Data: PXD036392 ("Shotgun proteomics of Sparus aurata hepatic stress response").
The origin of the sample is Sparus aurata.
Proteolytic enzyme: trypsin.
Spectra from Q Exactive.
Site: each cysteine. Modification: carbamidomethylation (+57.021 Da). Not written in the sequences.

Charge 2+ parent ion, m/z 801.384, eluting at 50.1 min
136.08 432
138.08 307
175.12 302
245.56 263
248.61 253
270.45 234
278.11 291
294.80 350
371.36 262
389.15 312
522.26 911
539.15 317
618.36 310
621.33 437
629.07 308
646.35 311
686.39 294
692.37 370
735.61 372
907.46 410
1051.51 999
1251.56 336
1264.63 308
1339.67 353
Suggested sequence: SSYGGVGSSGAAVGGGGFK (90%)
Chemical formula: C68H104N20O25
Calculated mass: 1600.7481 Da
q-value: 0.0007
From protein: Keratin, type II cytoskeletal 8-like (LOC115583920, A0A671XHD7)
Protein positions: 74-92
Taxon: Sparus aurata
Residues whose order the peaks leave open: S1-Y3, G4-V6, G7-S8, S9-A11, G17-K19
Labelled peaks:
136.08 432 immonium Y
138.08 307 n/a
175.12 302 n/a
245.56 263 n/a
248.61 253 n/a
270.45 234 n/a
278.11 291 internal-YGG
294.80 350 n/a
371.36 262 n/a
389.15 312 n/a
522.26 911 y6
539.15 317 n/a
618.36 310 n/a
621.33 437 y7
629.07 308 n/a
646.35 311 n/a
686.39 294 n/a
692.37 370 y8
735.61 372 n/a
907.46 410 y11
1051.51 999 y13
1251.56 336 b16
1264.63 308 y16
1339.67 353 n/a